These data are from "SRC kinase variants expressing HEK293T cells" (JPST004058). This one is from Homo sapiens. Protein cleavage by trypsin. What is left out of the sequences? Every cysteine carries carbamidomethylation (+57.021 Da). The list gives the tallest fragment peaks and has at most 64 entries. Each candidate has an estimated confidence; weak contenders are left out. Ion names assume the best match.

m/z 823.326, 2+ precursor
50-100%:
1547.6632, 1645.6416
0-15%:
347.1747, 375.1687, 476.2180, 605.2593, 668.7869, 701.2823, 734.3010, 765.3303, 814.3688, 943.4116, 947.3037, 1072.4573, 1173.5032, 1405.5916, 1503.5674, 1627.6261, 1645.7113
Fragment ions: 814.37 y7+, 943.41 y8+, 1072.46 y9+, 1173.50 y10+, 668.79 y11++, 1503.57 y12+, 947.30 b8+, 1405.59 y12-H3PO4+, 375.17 b4-H3PO4+, 476.22 b5-H3PO4+, 605.26 b6-H3PO4+, 734.30 b7-H3PO4+, 701.28 b13-H3PO4++, 1645.64 p+
Leading candidate: AAS[Phospho]YTEEDENHTAK
Probability: 90%
Protein match: Desmoglein-2 (DSG2, Q14126)
Residues: 780-793
Neutral mass: 1644.637 Da
Residues the ladder does not order: E9-K14